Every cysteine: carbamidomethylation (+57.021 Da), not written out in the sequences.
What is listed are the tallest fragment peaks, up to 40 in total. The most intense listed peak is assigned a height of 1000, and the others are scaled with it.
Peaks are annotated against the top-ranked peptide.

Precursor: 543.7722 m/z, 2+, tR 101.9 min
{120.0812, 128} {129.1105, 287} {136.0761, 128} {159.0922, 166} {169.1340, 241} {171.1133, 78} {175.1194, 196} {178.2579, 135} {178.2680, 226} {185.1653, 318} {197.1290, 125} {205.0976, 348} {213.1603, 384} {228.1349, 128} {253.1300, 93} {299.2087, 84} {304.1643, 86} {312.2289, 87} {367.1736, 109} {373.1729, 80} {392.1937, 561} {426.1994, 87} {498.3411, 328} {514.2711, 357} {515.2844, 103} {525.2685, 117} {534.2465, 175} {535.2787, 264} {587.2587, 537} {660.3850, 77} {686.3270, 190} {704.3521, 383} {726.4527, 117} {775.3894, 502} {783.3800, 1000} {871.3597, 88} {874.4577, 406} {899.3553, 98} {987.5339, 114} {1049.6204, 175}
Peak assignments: [(120.0812, "immonium F"), (136.0761, "immonium Y"), (205.0976, "b2"), (253.1300, "y2"), (304.1643, "b3"), (367.1736, "y4"), (392.1937, "y8²⁺"), (587.2587, "y6"), (686.3270, "y7"), (783.3800, "y8")]
Peptide candidates:
#1 FGVPVGYGGPH, confident
Elemental formula: C52H71N13O13; Mass error: +0.4 ppm; Explained intensity: 35%; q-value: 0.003

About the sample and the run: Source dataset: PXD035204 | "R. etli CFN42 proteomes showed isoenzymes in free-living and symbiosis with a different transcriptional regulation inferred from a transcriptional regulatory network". The origin of the sample is Rhizobium etli CFN 42. The sample: strain: CFN42; material: free-living cells; setting: free-living culture; time: 6 h growth; medium: minimal medium with ammonium chloride and succinate. Proteins were proteolysed with trypsin. Acquisition details: instrument LTQ, fragmentation HCD.